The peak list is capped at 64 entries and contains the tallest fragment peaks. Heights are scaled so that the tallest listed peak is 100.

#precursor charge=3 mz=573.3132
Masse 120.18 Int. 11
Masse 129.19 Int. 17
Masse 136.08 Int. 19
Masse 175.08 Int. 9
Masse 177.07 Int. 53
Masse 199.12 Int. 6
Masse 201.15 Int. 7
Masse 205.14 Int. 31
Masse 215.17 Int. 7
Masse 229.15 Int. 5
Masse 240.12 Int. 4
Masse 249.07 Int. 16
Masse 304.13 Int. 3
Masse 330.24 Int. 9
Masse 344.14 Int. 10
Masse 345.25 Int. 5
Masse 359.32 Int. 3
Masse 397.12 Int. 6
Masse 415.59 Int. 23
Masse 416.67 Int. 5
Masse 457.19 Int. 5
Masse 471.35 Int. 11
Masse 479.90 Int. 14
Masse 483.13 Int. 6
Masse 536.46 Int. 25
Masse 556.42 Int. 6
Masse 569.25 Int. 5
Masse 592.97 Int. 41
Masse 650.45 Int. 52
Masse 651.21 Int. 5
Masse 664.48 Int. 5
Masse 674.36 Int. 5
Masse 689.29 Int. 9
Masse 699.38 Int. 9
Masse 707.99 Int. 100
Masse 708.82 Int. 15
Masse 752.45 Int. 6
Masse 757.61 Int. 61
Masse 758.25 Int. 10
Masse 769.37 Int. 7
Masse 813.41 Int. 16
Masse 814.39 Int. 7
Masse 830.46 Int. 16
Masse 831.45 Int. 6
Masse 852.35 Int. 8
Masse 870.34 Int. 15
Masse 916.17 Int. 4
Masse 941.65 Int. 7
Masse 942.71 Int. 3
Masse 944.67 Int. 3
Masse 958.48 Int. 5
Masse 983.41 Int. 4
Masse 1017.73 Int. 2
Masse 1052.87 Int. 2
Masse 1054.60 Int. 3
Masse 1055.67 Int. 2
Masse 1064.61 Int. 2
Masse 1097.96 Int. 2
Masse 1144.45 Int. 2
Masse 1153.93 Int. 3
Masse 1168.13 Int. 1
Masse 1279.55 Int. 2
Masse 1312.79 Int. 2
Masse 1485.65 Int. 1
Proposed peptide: GFVDDIIQPSTTRLR (almost certain)
Elemental formula: C75H124N22O24
Bonds covered: 8 of 14
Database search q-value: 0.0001
Source protein: Propionyl-CoA carboxylase beta chain, mitochondrial (pccb.S, A0A974CT73)
Protein's organism: Xenopus laevis
Measured neutral mass: 1716.918 Da
What each peak is: 120.18: F immonium | 175.08: y1 | 177.07: a2 | 205.14: b2 | 304.13: b3 | 415.59: y7(2+) | 479.90: y8(2+) | 536.46: y9(2+) | 592.97: y10(2+) | 650.45: y11(2+) | 707.99: y12(2+) | 757.61: y13(2+) | 813.41: y7-17 | 814.39: y7-17+i | 830.46: y7 | 831.45: y7+i | 870.34: b8-18 | 958.48: y8

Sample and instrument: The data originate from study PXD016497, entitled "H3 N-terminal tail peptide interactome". The biological material was derived from Xenopus laevis. Conditions of this sample: material: egg extract; extract: biotinylated H3.3 N-terminal tail peptide pull-down, streptavidin beads. Peptides were generated by digestion with trypsin. Instrument: Orbitrap Fusion; fragmentation: HCD. Fragment m/z values are accurate only to about 0.5.